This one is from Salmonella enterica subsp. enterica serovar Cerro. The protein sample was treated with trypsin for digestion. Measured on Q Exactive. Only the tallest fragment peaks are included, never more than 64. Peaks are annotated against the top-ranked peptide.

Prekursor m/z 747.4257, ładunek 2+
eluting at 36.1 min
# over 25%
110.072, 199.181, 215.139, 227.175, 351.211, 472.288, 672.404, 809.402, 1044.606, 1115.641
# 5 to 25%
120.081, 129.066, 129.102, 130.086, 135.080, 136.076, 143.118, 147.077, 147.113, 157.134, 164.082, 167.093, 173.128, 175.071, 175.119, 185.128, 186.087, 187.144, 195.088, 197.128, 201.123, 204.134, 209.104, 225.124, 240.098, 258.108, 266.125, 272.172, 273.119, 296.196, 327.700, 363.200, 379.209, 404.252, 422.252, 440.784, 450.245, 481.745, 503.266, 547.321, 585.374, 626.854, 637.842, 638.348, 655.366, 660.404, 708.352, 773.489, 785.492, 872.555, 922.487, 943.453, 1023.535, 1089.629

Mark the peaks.
175.119: y(1) +R, 363.200: y(3) +ST, 547.321: y(5) +AI, 660.404: y(6) +L, 773.489: y(7) +L, 872.555: y(8) +V, 1044.606: y(10) +GD, 1115.641: y(11) +A, 626.854: y(12) 2+ +H, 655.366: y(13) 2+ +G, 185.128: b(2) +AL, 379.209: b(4) +GH, 450.245: b(5) +A, 157.134: a(2), 351.211: a(4), 422.252: a(5), 266.125: internal GHA, 110.072: immonium H

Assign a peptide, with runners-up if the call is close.
- ALGHAGDVLLAISTR [high]

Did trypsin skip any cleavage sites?
Count: 0.

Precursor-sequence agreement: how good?
Referenced to the computed m/z of 747.4254, the error is +0.4 ppm.

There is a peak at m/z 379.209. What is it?
The ion observed at m/z 379.209 is b(4). It represents the first 4 residues (ALGH), charge 1+.